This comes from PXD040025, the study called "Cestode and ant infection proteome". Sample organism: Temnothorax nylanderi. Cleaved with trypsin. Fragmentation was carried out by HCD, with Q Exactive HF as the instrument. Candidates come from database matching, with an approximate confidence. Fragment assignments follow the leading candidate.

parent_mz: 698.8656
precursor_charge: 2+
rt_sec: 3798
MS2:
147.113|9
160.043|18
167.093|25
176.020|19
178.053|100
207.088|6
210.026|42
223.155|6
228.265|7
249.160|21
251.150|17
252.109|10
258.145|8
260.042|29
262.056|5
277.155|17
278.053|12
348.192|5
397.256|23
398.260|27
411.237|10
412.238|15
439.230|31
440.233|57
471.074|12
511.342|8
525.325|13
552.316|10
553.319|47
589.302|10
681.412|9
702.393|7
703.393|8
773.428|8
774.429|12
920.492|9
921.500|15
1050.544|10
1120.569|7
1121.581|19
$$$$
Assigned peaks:
147.113  y1
589.302  y5
702.393  y6
773.428  y7
920.492  y8
1120.569  y10
277.155  b2
348.192  b3
249.160  a2
Ranking:
- YLAEFAIGNDRK [90%]
Mods: none | Molecular formula: C63H97N17O19 | Error: +1.4 ppm | Intensity explained: 13% | Bonds covered: 7 of 11 | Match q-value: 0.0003 | Residues the ladder does not order: Y1-L2, G8-R11